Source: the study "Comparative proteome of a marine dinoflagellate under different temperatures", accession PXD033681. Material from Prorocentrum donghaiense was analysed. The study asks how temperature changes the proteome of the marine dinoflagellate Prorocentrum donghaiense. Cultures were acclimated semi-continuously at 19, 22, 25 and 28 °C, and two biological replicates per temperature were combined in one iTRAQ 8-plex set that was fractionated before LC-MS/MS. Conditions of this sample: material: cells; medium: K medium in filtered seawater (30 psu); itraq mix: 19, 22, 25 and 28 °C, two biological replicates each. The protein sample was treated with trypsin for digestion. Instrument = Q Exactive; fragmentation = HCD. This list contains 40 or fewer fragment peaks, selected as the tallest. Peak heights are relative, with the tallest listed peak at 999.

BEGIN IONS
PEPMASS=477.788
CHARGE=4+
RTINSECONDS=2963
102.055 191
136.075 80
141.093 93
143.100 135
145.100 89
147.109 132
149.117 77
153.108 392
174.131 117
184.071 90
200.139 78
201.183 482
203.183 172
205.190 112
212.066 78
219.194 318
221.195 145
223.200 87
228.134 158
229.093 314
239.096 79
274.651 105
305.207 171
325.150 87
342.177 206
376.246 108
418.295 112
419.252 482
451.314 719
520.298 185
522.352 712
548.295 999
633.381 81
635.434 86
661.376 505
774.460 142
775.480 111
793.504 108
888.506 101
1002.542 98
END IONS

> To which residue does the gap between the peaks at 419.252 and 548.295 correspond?
The gap equals 129.043 and corresponds to glutamate (E), which has a residue mass of 129.043.

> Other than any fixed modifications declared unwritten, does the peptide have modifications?
Yes, the following: an iTRAQ 8-plex tag on the N-terminus and an iTRAQ 8-plex tag on K12.

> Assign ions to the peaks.
y1 = 451.314, y2 = 522.352, y3 = 635.434, y5 = 793.504, b1 = 419.252, b2 = 548.295, b3 = 661.376, b4 = 774.460, b5 = 888.506, b6 = 1002.542, a2 = 520.298, a3 = 633.381, int IN-28 = 200.139, int IN = 228.134, int NN = 229.093, int INN = 342.177, immonium E = 102.055, cleaved tag = 305.207

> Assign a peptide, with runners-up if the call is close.
[iTRAQ8plex]-NELINNLGTIAK[iTRAQ8plex] 99%

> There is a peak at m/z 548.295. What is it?
The signal at m/z 548.295 is annotated b2: the first 2 residues (NE), charge 1+.

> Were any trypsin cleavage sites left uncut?
None were missed.

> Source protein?
Heat shock protein 90 (Q6TP37, Prorocentrum micans), residues 62 to 73 (other genes whose proteins hold it: 6).